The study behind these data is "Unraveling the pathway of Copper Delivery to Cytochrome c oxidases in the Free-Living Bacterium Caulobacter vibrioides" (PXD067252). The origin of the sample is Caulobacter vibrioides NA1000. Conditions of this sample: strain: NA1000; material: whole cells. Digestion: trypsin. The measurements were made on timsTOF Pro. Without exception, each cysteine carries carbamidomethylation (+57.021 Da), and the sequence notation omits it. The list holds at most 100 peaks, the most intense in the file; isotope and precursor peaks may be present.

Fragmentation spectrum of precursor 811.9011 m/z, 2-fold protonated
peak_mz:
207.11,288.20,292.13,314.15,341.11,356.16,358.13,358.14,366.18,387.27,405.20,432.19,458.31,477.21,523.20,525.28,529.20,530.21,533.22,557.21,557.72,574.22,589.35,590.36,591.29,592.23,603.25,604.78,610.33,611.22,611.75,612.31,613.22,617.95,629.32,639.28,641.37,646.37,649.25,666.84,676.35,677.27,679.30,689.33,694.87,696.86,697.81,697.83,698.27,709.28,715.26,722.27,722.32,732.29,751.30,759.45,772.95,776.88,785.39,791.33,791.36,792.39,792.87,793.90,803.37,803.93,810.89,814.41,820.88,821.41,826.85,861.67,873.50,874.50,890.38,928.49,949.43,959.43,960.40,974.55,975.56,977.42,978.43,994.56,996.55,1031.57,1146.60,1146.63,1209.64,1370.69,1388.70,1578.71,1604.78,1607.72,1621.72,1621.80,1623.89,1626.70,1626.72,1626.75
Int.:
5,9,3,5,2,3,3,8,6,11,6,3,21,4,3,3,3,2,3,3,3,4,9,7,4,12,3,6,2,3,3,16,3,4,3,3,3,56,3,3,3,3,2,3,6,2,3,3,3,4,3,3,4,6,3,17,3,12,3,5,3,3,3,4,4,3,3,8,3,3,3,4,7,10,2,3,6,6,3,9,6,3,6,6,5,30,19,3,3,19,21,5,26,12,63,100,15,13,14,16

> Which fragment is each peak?
288.20 -> y2, 387.27 -> y3, 458.31 -> y4, 589.35 -> y5, 646.37 -> y6, 759.45 -> y7, 873.50 -> y8, 974.55 -> y9, 1031.57 -> y10, 1146.60 -> y11, 1388.70 -> y14, 292.13 -> b3, 477.21 -> b5, 592.23 -> b6, 649.25 -> b7, 977.42 -> b10, 629.32 -> y12-NH3++, 1370.69 -> y14-H2O, 574.22 -> b6-H2O, 732.29 -> b8-H2O, 959.43 -> b10-H2O, 960.40 -> b10-NH3, 207.11 -> a2, 803.37 -> parent-NH3++, 358.14 -> GGQD internal, 975.56 -> y9 iso1

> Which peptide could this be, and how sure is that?
AYGGQDGTNLGMAVIR
Assignment confidence: near certain, 99%
Next best: none in contention

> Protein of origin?
Acyl-CoA dehydrogenase (CCNA_03567, A0A0H3CCJ4), residues 84 to 99.